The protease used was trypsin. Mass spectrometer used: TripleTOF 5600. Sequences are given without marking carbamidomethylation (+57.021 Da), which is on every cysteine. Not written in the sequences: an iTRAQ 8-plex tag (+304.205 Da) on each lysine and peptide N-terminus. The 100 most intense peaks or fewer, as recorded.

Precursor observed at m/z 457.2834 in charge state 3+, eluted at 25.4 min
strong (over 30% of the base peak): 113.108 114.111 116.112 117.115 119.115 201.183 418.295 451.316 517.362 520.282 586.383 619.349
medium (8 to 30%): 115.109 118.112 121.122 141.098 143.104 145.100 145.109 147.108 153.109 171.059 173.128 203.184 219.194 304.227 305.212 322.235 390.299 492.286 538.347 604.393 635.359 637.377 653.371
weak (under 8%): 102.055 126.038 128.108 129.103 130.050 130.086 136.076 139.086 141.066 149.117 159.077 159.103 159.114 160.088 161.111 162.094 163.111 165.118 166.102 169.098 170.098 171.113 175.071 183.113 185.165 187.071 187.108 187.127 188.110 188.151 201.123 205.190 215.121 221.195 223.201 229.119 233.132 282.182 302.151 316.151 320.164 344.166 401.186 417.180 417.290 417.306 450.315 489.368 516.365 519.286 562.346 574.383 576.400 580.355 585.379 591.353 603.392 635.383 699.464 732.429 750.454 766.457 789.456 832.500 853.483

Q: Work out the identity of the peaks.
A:
y1 +K	451.316
y2 +S	538.347
y3 +D	653.371
y4 +I	766.457
y5 +S	853.483
b1 +L	418.295
b2 +V	517.362
b3 +S	604.393
b5 +ID	832.500
y3-H2O	635.359
b3-H2O	586.383
b4-H2O	699.464
a1	390.299
a2	489.368
a3	576.400
internal-SID	316.151
intact tag	305.212
tag reporter	113.108
tag reporter	114.111
tag reporter	115.109
tag reporter	116.112
tag reporter	117.115
tag reporter	118.112
tag reporter	119.115
tag reporter	121.122

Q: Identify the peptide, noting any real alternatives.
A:
* LVSIDSK (confidence 0.99)

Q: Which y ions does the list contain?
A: y1, y2, y3, y4 and y5.

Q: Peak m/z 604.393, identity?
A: At m/z 604.393: b3, corresponding to the first 3 residues (LVS), charge 1+.

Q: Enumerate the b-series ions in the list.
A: b1, b2, b3 and b5.

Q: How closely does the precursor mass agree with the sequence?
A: Calculated m/z: 457.2885; error: -11.2 ppm.